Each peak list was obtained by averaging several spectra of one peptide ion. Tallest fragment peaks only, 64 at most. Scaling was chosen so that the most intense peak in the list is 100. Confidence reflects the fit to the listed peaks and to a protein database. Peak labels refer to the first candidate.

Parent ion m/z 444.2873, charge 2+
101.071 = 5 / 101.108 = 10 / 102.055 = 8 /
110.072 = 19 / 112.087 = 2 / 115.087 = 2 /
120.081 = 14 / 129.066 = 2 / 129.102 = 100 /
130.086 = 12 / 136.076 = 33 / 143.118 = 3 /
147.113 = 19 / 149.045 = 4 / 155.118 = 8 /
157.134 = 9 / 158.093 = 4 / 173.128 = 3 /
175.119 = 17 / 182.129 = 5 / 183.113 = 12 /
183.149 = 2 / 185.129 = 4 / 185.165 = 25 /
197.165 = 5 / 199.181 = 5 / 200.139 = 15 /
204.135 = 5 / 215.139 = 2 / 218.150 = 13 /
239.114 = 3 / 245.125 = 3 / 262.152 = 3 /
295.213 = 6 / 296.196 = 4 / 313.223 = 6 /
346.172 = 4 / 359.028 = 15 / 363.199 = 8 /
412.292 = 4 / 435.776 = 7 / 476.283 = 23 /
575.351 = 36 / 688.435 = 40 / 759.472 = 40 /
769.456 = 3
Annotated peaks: 759.472 y7, 688.435 y6, 575.351 y5, 476.283 y4, 175.119 y1, 200.139 b2, 183.113 b2-NH3, 101.108 a1, 157.134 internal AI-CO, 363.199 y3, 435.776 prec-NH3^2, 313.223 b3, 295.213 b3-H2O, 182.129 b2-H2O, 185.129 internal AI, 346.172 y3-NH3, 296.196 b3-NH3, 158.093 y1-NH3, 412.292 b4, 262.152 y2, 245.125 y2-NH3, 112.087 R-NH3 immonium, 215.139 internal IT
Assignment: KAIVITSR, probability 99%
Modified residues: none | Molecular formula: C39H74N12O11 | Monoisotopic mass: 886.5600 Da | Intensity explained: 46% | From protein: FMN-dependent NADH:quinone oxidoreductase (azoR, P41407) | Protein positions: 134-141 | Protein's organism: Escherichia coli | Stretches of unproven order: none

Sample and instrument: The sample comes from Escherichia coli. Fragmentation type: HCD.